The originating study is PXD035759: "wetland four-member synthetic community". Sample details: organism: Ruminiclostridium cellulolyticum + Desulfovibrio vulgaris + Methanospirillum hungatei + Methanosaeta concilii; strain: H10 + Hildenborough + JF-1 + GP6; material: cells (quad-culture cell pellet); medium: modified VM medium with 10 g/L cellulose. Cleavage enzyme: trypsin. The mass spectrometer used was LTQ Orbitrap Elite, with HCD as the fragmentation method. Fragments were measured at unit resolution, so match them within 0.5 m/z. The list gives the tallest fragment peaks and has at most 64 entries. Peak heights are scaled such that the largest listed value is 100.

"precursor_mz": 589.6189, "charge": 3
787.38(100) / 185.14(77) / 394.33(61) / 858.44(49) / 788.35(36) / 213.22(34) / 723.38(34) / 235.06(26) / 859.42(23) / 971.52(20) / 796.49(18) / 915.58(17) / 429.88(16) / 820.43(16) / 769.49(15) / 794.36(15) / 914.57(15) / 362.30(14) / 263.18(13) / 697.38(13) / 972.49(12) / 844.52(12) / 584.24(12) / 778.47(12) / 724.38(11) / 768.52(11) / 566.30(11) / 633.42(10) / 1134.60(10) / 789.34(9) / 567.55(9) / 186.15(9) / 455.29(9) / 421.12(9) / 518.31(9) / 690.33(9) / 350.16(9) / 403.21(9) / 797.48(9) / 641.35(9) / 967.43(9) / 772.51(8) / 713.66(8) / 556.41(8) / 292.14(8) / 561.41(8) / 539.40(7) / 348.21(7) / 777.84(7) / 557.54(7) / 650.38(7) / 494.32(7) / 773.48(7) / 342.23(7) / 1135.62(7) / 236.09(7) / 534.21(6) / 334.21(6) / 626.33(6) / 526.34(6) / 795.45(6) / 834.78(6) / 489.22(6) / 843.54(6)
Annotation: 518.31 -> y4; 690.33 -> y6; 787.38 -> y7; 394.33 -> y7++; 858.44 -> y8; 429.88 -> y8++; 971.52 -> y9; 713.66 -> y13++; 777.84 -> y14++; 213.22 -> b2; 342.23 -> b3; 796.49 -> b7; 455.29 -> b8++; 539.40 -> b10++; 185.14 -> a2; 633.42 -> b6 or y5; 1134.60 -> y10 or b11; 788.35 -> y7 isotope; 797.48 -> b7 isotope; 859.42 -> y8 isotope; 972.49 -> y9 isotope
Top hit: VLEGYAYIAPGDSHM(ox)K
Chance of being right: 0.99
Mods: oxidation on M15; Share of listed intensity explained: 54%; Species: Ruminiclostridium cellulolyticum; Precursor neutral mass: 1765.835 Da; Stretches of unproven order: V1-L2, G4-Y7, G11-D12, S13-K16